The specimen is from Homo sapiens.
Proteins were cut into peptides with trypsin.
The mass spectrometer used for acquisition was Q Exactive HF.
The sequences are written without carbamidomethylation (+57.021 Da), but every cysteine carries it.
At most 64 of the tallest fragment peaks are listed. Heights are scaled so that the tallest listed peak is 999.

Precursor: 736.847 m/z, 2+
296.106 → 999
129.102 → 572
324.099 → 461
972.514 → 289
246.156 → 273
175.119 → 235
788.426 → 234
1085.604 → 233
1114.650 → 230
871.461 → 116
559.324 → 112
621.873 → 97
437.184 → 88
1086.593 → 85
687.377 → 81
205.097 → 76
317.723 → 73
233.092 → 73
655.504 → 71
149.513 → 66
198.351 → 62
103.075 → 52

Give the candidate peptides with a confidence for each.
CYLTM(ox)TQALEAR (99%)

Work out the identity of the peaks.
175.12 → y1
246.16 → y2
296.11 → a2
324.10 → b2
437.18 → b3
559.32 → y5
687.38 → y6
788.43 → y7
871.46 → y8-CH4SO
972.51 → y9-CH4SO

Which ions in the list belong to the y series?
y1, y2, y5, y6 and y7.

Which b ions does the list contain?
b2 and b3.

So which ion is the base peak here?
You are looking at a2 at m/z 296.106, which corresponds to the first 2 residues (CY), charge 1+, minus CO.

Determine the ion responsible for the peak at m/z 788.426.
m/z 788.426 = y7; the last 7 residues (TQALEAR), charge 1+.